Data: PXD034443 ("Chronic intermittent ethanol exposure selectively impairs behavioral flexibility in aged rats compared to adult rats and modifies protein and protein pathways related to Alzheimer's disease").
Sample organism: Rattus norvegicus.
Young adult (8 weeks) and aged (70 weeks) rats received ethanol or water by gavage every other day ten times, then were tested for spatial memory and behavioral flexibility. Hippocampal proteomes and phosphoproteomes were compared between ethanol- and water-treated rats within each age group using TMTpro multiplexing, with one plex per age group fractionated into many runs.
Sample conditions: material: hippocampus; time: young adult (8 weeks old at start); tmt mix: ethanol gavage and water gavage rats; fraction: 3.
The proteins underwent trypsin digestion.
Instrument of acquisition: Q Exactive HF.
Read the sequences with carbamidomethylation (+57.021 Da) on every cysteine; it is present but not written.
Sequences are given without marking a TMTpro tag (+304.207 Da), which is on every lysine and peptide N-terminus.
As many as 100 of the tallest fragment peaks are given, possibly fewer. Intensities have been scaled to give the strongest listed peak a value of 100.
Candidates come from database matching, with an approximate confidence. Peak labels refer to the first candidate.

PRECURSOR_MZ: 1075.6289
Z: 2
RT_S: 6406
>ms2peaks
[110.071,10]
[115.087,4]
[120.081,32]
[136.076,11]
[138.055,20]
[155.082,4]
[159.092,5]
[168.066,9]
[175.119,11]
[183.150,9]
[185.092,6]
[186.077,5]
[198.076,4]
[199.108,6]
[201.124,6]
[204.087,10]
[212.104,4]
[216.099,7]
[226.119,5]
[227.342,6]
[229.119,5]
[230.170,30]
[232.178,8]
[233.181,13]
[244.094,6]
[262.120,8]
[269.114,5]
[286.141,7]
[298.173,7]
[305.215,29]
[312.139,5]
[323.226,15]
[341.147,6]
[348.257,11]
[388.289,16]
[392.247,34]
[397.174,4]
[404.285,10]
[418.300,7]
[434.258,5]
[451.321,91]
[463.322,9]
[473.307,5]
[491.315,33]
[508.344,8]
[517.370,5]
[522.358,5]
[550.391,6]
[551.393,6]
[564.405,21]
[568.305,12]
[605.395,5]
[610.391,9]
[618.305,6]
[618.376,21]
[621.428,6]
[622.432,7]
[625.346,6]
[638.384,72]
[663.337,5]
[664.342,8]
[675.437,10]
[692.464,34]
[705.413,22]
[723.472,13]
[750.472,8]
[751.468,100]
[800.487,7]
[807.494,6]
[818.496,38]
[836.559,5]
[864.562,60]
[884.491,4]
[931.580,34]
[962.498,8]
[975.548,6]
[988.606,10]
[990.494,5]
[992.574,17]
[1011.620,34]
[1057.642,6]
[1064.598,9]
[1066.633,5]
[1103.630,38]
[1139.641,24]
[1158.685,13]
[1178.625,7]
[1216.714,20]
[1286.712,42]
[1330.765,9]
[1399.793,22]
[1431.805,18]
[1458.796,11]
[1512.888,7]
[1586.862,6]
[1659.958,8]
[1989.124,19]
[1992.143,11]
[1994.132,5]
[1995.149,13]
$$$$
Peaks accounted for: 451.32 is y1 +K | 564.41 is y2 +L | 692.46 is y3 +Q | 807.49 is y4 +D | 992.57 is y6 +QG | 1139.64 is y7 +F | 1286.71 is y8 +F | 1399.79 is y9 +I | 1512.89 is y10 +I | 1659.96 is y11 +F | 392.25 is b1 +S | 491.32 is b2 +V | 638.38 is b3 +F | 751.47 is b4 +I | 1011.62 is b6 +IF | 1158.69 is b7 +F | 1458.80 is b10 +QGD | 1586.86 is b11 +Q | 675.44 is y3-NH3 | 975.55 is y6-NH3 | 473.31 is b2-H2O | 463.32 is a2 | 610.39 is a3 | 723.47 is a4 | 1066.63 is precursor-H2O 2+ | 216.10 is int(DQ-CO) | 244.09 is int(DQ) | 120.08 is imm(F) | 305.22 is tag ion
Candidates, best first:
1. SVFIIFFQGDQLK - confident
PTMs: only the fixed ones
Chemical formula: C91[13C]14H162N18[15N]4O25
Cleavages seen: 11 of 12
Species: Rattus norvegicus